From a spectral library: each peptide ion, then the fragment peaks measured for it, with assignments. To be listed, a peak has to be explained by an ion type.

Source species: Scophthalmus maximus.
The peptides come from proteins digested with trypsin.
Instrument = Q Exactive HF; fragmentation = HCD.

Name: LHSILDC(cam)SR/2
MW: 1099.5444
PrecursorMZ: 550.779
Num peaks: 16
110.0712 18 immonium H
175.1193 8 y1
223.1558 14 a2
225.0984 5 int HS
251.1504 57 b2
320.1726 4 b3-H2O
338.1834 9 b3
422.1805 11 y3
485.2323 14 y8-H2O++
494.2373 30 y8++
537.2073 5 y4
541.7744 21 parent-H2O++
650.2928 17 y5
763.3766 18 y6
832.3952 8 y7-H2O
850.4091 100 y7
Confidence: 0.99

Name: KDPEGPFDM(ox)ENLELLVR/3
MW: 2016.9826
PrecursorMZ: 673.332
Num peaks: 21
120.0807 86 immonium F
175.1191 49 y1
215.1388 79 int LE-CO
226.1185 22 b2-H2O
243.1342 49 int LE
244.1304 41 b2
274.1876 17 y2
387.2720 38 y3
470.2241 28 b4
500.3548 58 y4
527.2481 31 b5
629.3958 100 y5
638.7635 19 b11++
667.3328 18 parent-H2O+++
742.4828 55 y6
771.3697 26 b7
856.5181 36 y7
879.4252 18 y15-NH3++
886.4074 35 b8
887.9229 67 y15++
985.5608 20 y8
Confidence: 0.99